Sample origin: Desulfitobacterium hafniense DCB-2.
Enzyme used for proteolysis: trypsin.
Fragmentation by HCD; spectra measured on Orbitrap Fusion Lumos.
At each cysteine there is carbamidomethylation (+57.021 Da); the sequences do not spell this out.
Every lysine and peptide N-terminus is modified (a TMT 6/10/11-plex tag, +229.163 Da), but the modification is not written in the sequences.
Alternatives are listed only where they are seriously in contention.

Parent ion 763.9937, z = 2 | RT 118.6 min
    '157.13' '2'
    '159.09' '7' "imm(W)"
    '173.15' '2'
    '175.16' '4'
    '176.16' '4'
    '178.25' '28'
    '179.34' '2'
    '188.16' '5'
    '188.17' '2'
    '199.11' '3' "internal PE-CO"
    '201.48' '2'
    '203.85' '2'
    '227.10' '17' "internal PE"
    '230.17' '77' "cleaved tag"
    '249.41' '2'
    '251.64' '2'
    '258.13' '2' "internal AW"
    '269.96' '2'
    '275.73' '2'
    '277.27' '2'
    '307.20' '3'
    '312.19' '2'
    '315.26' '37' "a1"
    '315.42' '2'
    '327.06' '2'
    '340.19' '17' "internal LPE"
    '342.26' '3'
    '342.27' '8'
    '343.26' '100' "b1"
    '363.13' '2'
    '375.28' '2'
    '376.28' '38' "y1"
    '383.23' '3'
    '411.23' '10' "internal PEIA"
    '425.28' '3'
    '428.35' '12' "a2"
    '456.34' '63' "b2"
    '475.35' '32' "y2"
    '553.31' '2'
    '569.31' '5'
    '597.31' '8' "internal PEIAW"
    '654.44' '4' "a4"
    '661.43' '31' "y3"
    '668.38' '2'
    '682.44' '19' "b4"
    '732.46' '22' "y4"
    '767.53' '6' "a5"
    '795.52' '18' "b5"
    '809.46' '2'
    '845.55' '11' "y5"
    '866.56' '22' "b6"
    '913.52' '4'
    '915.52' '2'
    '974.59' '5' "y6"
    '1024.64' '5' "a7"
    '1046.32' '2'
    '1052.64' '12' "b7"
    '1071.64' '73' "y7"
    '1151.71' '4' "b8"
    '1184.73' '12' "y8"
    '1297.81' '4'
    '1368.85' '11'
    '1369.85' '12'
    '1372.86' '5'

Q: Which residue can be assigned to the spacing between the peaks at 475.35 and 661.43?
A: The interval measures 186.08 and matches tryptophan (W), residue mass 186.08.

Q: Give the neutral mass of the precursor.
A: Multiplying (m/z − 1.00728) by 2 gives a neutral mass of 1525.973 Da.

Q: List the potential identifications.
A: LLPEIAWVK, probability 99%

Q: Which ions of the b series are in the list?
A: b1, b2, b4, b5, b6, b7 and b8.

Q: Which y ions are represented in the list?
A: y1, y2, y3, y4, y5, y6, y7 and y8.

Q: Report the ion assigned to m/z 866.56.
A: It is b6 at m/z 866.56: the first 6 residues (LLPEIA), charge 1+.

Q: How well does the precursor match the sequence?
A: Taking 763.9892 as the calculated m/z, the error equals +5.9 ppm.